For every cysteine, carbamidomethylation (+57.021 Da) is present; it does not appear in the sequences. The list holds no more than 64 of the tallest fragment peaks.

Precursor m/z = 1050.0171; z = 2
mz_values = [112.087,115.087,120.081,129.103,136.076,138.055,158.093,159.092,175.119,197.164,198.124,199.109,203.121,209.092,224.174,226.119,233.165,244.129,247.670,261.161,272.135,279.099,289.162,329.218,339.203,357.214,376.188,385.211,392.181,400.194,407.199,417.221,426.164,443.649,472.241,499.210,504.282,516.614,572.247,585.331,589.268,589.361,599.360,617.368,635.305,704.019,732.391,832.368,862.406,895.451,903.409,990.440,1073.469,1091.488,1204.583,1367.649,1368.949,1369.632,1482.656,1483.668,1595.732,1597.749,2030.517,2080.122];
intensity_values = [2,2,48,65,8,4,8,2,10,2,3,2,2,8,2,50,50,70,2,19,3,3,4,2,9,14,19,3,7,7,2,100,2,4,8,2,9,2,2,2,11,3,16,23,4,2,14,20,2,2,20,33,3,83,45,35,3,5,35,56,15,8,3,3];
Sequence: FIDKIDYITSAGWGDGAGGR, 99%
Modifications: none; Matched intensity: 80%; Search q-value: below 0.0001; Protein: Glutaconate CoA-transferase subunit B (HMPREF9195_01432, A0AA87TER8); Location: 158-177; Measured neutral mass: 2098.020 Da; Residues whose order the peaks leave open: F1-I2, G12-W13, G14-D15, G16-A17
Assigned peaks: 417.221 y5, 1091.488 y12, 244.129 int(DK), 1483.668 y15 isotope, 233.165 a2, 120.081 Imm-F, 1204.583 y13, 1482.656 y15, 1367.649 y14, 990.440 y11, 617.368 b5, 832.368 y9, 903.409 y10, 376.188 b3, 261.161 b2, 599.360 b5-H2O, 1595.732 y16, 732.391 b6, 357.214 int(IDK), 589.268 y7, 175.119 y1, 504.282 b4, 136.076 Imm-Y, 158.093 y1-NH3, 472.241 int(DKID), 392.181 int(IDY), 400.194 y5-NH3, 289.162 y3, 279.099 int(DY), 272.135 y3-NH3, 1073.469 y12-H2O, 112.087 Imm-R-NH3, 895.451 b7, 572.247 y7-NH3, 159.092 Imm-W

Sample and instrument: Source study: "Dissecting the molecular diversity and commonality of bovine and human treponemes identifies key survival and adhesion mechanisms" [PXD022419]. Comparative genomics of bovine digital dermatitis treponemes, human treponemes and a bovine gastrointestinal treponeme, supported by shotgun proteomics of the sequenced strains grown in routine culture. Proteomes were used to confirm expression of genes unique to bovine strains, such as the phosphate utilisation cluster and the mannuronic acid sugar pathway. Sample details: material: cell pellet. For digestion, trypsin was used. Tandem mass spectra were obtained on Q Exactive.